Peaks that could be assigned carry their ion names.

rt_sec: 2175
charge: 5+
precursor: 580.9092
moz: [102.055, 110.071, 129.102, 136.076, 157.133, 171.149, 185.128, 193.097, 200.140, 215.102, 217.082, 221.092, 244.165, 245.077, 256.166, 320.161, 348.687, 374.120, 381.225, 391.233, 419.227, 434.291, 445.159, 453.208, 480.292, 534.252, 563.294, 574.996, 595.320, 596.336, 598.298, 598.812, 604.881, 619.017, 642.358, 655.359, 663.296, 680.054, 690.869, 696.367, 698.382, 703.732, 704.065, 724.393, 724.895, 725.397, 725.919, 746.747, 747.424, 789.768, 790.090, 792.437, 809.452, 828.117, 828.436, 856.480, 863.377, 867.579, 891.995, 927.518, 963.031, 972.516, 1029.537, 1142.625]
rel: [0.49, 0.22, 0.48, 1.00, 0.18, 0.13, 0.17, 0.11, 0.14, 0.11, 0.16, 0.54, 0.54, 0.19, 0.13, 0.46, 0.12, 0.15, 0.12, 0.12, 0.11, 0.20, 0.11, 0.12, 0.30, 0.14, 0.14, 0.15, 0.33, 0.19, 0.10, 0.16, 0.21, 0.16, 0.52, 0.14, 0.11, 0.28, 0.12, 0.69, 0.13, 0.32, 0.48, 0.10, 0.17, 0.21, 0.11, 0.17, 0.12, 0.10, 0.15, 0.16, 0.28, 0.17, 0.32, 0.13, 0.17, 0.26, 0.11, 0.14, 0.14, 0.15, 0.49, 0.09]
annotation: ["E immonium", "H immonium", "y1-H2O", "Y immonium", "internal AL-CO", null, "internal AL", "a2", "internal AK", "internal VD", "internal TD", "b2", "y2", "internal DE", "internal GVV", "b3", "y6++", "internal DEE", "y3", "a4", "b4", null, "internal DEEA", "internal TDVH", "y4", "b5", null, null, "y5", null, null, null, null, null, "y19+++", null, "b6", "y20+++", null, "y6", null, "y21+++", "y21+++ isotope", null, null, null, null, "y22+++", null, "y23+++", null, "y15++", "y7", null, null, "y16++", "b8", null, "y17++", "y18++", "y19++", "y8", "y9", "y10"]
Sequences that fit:
1) YGVVDEEALAAAKAAGKNIGYLTDVHPK	99%
Mods: none | Chemical formula: C130H206N34O41 | Monoisotopic mass: 2899.5080 Da | Bonds covered: 21 of 27 | Species: Akkermansia muciniphila | Order not shown by the fragments: Y1-G2, A14-N18, P27-K28

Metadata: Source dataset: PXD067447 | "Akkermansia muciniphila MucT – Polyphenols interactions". Organism of origin: Akkermansia muciniphila ATCC BAA-835. Recorded for this sample: strain: MucT (ATCC BAA-835); material: cells; medium: basal medium; treatment: vehicle control; time: 12 h. Digestion protease: trypsin. Acquisition: HCD on Orbitrap Exploris 480.